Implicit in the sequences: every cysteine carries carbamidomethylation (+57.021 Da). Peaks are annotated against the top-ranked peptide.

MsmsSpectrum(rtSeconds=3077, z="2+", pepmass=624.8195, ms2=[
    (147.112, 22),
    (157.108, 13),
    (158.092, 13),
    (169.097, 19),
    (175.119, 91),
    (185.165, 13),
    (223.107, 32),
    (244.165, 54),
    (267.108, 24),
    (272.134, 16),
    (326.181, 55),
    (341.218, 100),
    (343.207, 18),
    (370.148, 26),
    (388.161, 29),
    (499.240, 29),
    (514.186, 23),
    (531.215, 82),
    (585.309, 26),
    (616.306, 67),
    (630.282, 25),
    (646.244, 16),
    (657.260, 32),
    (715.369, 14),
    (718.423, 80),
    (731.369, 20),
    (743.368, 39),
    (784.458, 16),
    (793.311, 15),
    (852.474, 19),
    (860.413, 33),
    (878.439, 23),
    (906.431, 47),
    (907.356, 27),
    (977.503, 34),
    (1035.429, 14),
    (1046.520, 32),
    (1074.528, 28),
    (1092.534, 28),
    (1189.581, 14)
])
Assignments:
175.119 y1 +R
343.207 y3 +PA
718.423 y6 +VIY
977.503 y9 +GSD
1092.534 y10 +D
272.134 b2 +RD
531.215 b5 +GSD
630.282 b6 +V
743.368 b7 +I
906.431 b8 +Y
1074.528 b10 +PA
157.108 y1-H2O
158.092 y1-NH3
326.181 y3-NH3
514.186 b5-NH3
715.369 a7
878.439 a8
1046.520 a10
616.306 precursor-NH3(2+)
169.097 int PA
Potential peptides:
1. RDGSDVIYPAR - 99%
Modified residues: none
Formula: C53H85N17O18
Calculated monoisotopic mass: 1247.6258 Da
Protein match: DnaJ homolog subfamily B member 1 (DNAJB1, P25685)
Residues: 249-259
Protein's organism: Homo sapiens
Precursor neutral mass: 1247.624 Da
Residues the ladder does not order: G3-D5, P9-A10

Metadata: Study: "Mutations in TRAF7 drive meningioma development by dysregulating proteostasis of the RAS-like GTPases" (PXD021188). organism=Homo sapiens. Experimental condition: material: primary meningeal cells; extract: tryptic digest, total proteome. Cleaved with trypsin. The data come from Q Exactive HF.